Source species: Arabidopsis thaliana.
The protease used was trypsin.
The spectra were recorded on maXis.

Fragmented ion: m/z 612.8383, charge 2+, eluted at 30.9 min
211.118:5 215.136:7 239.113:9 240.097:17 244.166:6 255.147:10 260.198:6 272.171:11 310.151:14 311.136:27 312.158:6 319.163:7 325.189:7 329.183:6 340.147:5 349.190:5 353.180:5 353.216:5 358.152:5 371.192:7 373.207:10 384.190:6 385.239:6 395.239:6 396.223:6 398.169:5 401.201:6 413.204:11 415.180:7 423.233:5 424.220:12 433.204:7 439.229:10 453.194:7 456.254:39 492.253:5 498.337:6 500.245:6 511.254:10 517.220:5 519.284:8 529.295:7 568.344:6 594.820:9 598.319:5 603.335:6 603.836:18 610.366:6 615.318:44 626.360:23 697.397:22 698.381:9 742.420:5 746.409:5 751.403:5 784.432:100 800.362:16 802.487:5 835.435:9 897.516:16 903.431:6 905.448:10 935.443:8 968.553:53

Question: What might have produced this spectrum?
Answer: QQAISAGLPSPR
How sure: 99%
Other contenders: none found

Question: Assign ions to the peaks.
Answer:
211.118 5 unassigned
215.136 7 unassigned
239.113 9 b2-H2O
240.097 17 b2-NH3
244.166 6 unassigned
255.147 10 y2-NH3
260.198 6 unassigned
272.171 11 y2
310.151 14 b3-H2O
311.136 27 b3-NH3
312.158 6 unassigned
319.163 7 unassigned
325.189 7 unassigned
329.183 6 internal ISAG
340.147 5 unassigned
349.190 5 unassigned
353.180 5 unassigned
353.216 5 unassigned
358.152 5 unassigned
371.192 7 unassigned
373.207 10 unassigned
384.190 6 unassigned
385.239 6 unassigned
395.239 6 unassigned
396.223 6 unassigned
398.169 5 unassigned
401.201 6 unassigned
413.204 11 unassigned
415.180 7 unassigned
423.233 5 b4-H2O
424.220 12 b4-NH3
433.204 7 unassigned
439.229 10 y4-NH3
453.194 7 unassigned
456.254 39 y4
492.253 5 unassigned
498.337 6 unassigned
500.245 6 unassigned
511.254 10 b5-NH3
517.220 5 unassigned
519.284 8 unassigned
529.295 7 unassigned
568.344 6 unassigned
594.820 9 unassigned
598.319 5 unassigned
603.335 6 unassigned
603.836 18 prec-H2O^2+
610.366 6 unassigned
615.318 44 unassigned
626.360 23 y6
697.397 22 y7
698.381 9 unassigned
742.420 5 unassigned
746.409 5 unassigned
751.403 5 b8-H2O
784.432 100 y8
800.362 16 unassigned
802.487 5 unassigned
835.435 9 unassigned
897.516 16 y9
903.431 6 unassigned
905.448 10 unassigned
935.443 8 unassigned
968.553 53 y10

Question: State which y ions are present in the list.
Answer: y2, y4, y6, y7, y8, y9 and y10.